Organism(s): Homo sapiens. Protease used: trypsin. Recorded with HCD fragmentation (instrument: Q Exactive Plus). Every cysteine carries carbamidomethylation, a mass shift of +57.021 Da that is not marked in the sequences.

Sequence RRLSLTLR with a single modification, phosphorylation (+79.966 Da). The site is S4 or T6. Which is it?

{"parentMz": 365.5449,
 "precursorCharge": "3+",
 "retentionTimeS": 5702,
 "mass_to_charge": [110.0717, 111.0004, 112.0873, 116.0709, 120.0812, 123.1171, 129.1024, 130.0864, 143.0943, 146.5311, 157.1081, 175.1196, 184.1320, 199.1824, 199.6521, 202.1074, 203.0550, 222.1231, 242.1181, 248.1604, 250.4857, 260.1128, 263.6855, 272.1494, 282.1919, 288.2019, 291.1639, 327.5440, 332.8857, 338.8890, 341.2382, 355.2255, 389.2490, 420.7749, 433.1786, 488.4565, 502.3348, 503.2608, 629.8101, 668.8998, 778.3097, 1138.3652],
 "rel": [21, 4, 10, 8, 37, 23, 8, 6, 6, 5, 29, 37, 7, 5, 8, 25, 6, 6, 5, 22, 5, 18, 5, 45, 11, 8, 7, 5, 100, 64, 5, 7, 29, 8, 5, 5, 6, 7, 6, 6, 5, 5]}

The modification lies on S4, hence RRLS(ph)LTLR. Modification at S4 explains y_3 at 389.2490 and y_4 at 502.3348; modification at T6 does not.

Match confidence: secure, 99%
Annotation: 112.0873 (imm. R-NH3); 157.1081 (b_2++); 175.1196 (y_1); 248.1604 (b_4-H3PO4++); 288.2019 (y_2); 332.8857 (prec-H3PO4+++); 355.2255 (b_6-H3PO4++); 389.2490 (y_3); 420.7749 (y_7-H3PO4++); 502.3348 (y_4)